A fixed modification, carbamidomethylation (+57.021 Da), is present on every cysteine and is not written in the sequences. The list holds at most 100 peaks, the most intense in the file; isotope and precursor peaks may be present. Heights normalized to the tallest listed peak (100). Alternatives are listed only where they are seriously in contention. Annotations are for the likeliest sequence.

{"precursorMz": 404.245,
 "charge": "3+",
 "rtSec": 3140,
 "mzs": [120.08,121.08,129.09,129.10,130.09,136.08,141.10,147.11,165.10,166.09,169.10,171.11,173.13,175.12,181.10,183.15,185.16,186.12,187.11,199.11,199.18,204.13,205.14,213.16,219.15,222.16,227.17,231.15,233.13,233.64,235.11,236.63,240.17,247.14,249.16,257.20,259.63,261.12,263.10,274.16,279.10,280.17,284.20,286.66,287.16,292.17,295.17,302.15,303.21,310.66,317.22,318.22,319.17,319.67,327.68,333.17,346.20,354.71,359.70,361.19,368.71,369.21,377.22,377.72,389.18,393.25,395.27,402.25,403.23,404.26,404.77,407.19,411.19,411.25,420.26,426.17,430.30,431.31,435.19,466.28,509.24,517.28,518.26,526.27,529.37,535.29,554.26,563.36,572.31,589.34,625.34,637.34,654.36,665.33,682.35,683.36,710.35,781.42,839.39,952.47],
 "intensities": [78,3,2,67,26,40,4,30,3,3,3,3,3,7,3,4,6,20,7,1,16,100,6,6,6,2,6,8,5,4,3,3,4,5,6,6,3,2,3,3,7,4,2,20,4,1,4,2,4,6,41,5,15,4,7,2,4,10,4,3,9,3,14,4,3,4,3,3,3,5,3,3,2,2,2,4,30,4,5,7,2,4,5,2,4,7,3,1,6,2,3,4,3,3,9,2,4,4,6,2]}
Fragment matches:
147.11	y1
204.13	y2
317.22	y3
430.30	y4
529.37	y5
257.20	b2
129.10	b2(2+)
420.26	b3
535.29	b4
682.35	b5
781.42	b6
130.09	y1-NH3
186.12	y2-H2O
187.11	y2-NH3
240.17	b2-NH3
402.25	b3-H2O
517.28	b4-H2O
518.26	b4-NH3
259.63	b4-NH3(2+)
665.33	b5-NH3
333.17	b5-NH3(2+)
654.36	a5
171.11	internal LG
185.16	internal VL-CO
199.18	internal LL-CO
213.16	internal VL
219.15	internal FV-CO
227.17	internal LL
235.11	internal DF-CO
247.14	internal FV
263.10	internal DF
279.10	internal YD
284.20	internal LLG
292.17	internal KY
407.19	internal KYD
426.17	internal YDF
554.26	internal KYDF
120.08	imm. F
136.08	imm. Y
121.08	imm. F M+1
205.14	y2 M+1
318.22	y3 M+1
431.31	y4 M+1
683.36	b5 M+1
Peptide call: KKYDFVLLGK
Estimated confidence: 99%
Modifications: none
Chemical formula: C59H95N13O14
Calculated mass: 1209.7121 Da
Intensity explained: 70%
Backbone bonds with an ion: 8 of 9
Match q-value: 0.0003
Protein's organism: Treponema denticola

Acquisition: Organism: Treponema denticola ATCC 35405. Sample details: strain: ATCC 35405. Proteins were subjected to digestion with trypsin. Instrument = Q Exactive; fragmentation = HCD.